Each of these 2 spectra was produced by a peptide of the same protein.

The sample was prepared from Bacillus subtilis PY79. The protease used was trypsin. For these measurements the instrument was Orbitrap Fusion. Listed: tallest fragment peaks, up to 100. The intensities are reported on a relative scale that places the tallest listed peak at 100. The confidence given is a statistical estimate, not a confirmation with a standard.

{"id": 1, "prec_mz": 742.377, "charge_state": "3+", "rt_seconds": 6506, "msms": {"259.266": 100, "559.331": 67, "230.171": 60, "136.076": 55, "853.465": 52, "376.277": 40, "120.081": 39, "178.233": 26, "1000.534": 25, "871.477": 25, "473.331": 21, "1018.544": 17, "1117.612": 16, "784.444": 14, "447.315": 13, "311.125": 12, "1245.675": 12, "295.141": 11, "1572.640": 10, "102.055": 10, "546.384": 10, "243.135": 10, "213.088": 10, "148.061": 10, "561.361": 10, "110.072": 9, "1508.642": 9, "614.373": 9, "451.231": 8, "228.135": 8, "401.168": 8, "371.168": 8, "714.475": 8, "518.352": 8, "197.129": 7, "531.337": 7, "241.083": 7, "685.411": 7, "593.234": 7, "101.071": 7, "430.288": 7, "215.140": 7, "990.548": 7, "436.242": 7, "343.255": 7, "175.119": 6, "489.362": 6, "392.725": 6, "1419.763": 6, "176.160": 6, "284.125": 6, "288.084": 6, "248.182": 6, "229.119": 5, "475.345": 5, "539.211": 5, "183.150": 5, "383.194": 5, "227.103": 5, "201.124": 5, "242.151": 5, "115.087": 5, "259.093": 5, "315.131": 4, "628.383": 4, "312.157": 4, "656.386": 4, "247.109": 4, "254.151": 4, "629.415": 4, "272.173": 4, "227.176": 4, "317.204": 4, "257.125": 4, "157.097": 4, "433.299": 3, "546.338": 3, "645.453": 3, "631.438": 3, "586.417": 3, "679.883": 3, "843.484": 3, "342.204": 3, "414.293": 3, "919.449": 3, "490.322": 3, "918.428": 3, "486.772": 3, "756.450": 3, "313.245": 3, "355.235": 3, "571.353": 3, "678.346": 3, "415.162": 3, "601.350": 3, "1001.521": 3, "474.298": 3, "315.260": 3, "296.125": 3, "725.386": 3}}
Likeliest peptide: [TMT6plex]-SLEPQSFVQLLEEGQYE (confidence 99%)
Ions assigned: imm Q at 101.071, imm E at 102.055, imm F at 120.081, imm Y at 136.076, y1 at 148.061, tag ion at 230.171, y2 at 311.125, int(EGQ) at 315.131, b1 at 317.204, int(QLL) at 355.235, b2 at 430.288, a3 at 531.337, b3 at 559.331, b4 at 656.386, a5 at 756.450, b5 at 784.444, a6 at 843.484, b6-H2O at 853.465, b6 at 871.477, a7 at 990.548, b7-H2O at 1000.534, b7-NH3 at 1001.521, b7 at 1018.544, b8 at 1117.612, b9 at 1245.675

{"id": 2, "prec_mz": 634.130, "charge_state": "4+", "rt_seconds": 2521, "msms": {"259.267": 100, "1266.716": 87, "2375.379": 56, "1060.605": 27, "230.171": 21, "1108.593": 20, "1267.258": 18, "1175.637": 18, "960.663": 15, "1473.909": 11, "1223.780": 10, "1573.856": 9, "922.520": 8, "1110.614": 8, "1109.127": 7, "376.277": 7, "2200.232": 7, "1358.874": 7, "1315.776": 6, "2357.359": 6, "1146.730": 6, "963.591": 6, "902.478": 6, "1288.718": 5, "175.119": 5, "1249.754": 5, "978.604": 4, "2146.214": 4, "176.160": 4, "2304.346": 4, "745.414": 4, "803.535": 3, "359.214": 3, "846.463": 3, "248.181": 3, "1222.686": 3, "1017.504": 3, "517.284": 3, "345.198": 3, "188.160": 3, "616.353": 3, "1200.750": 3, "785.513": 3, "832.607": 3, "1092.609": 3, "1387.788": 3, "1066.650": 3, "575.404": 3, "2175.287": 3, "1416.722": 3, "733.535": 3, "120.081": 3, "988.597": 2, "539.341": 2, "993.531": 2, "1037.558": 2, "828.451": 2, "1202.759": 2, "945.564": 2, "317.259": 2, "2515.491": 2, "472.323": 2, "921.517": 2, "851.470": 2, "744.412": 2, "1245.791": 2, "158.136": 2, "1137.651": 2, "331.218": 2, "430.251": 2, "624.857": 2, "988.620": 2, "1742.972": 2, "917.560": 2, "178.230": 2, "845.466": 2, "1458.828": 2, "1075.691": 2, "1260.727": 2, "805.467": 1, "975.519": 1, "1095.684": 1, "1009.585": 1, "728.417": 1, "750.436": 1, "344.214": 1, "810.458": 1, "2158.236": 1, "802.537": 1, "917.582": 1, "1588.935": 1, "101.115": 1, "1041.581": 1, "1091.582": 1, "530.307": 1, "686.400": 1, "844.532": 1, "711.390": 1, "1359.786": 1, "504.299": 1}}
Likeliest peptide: [TMT6plex]-EAGK[TMT6plex]TN[Deamidated]DLVADQVK[TMT6plex]K[TMT6plex] (confidence 99%)
Ions assigned: tag ion at 230.171, a1 at 331.218, b1 at 359.214, y1 at 376.277, b2 at 430.251, y4-NH3^2 at 472.323, y2 at 733.535, y3 at 832.607, b4 at 844.532, y4 at 960.663, b6 at 1060.605, y5 at 1075.691, y6 at 1146.730, b7 at 1175.637, y7 at 1245.791, a8 at 1260.727, prec^2 at 1267.258, b8 at 1288.718, y8 at 1358.874, a9 at 1359.786, b9 at 1387.788, b10 at 1458.828, y9 at 1473.909, b11 at 1573.856, y10 at 1588.935, b14 at 2158.236, y14 at 2175.287

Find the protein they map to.
Triosephosphate isomerase (tpiA, P27876).

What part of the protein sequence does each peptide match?
EAGKTNDLVADQVKK (135-149), SLEPQSFVQLLEEGQYE (237-253).

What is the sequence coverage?
Residue count: 32 covered of 253 total (13%).